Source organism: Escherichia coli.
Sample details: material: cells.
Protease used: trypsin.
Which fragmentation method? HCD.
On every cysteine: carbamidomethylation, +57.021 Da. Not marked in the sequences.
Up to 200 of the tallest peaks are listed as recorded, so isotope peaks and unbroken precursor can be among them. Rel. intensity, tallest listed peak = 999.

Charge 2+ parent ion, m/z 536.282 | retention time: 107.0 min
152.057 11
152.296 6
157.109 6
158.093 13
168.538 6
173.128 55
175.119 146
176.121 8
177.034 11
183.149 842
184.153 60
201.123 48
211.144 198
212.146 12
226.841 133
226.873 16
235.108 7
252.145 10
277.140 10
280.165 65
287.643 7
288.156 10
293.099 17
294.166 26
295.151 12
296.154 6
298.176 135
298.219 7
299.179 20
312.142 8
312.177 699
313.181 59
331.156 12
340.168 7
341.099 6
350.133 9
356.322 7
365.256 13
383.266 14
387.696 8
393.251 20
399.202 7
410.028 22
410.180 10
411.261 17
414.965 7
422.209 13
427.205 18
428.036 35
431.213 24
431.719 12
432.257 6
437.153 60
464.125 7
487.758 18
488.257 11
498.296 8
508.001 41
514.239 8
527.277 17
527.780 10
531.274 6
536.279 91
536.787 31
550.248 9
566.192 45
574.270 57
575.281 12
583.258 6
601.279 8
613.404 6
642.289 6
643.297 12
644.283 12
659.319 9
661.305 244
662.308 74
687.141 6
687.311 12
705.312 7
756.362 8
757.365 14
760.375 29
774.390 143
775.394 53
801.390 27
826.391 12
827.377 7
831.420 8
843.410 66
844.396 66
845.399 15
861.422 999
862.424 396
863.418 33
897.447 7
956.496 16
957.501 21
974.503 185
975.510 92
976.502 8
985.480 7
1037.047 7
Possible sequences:
1) PISLSFDHR - 99%
Chemical formula: C48H74N14O14
Calculated monoisotopic mass: 1070.5509 Da
Matched intensity: 87%
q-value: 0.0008
Source protein: Dihydrolipoyllysine-residue acetyltransferase component of pyruvate dehydrogenase complex (aceF, P06959)
Organism: Escherichia coli
Ions assigned:
157.109  y1-H2O
158.093  y1-NH3
173.128  int. IS-CO
175.119  y1
176.121  y1 isotope
183.149  a2
184.153  a2 isotope
201.123  int. IS
211.144  b2
212.146  b2 isotope
235.108  int. SF
280.165  b3-H2O
287.643  y4(2+)
288.156  int. SLS
294.166  y2-H2O
295.151  y2-NH3
296.154  y2-NH3 isotope
298.176  b3
299.179  b3 isotope
312.177  y2
313.181  y2 isotope
331.156  y5(2+)
350.133  int. SFD
383.266  a4
387.696  y6(2+)
393.251  b4-H2O
410.180  y3-NH3
411.261  b4
422.209  y7-H2O(2+)
427.205  y3
431.213  y7(2+)
431.719  y7(2+) isotope
487.758  y8(2+)
488.257  y8(2+) isotope
498.296  b5
527.277  p-H2O(2+)
527.780  p-H2O(2+) isotope
536.279  p(2+)
574.270  y4
643.297  y5-H2O
644.283  y5-NH3
661.305  y5
662.308  y5 isotope
757.365  y6-NH3
774.390  y6
775.394  y6 isotope
843.410  y7-H2O
844.396  y7-NH3
845.399  y7-NH3 isotope
861.422  y7
862.424  y7 isotope
897.447  b8
956.496  y8-H2O
974.503  y8
975.510  y8 isotope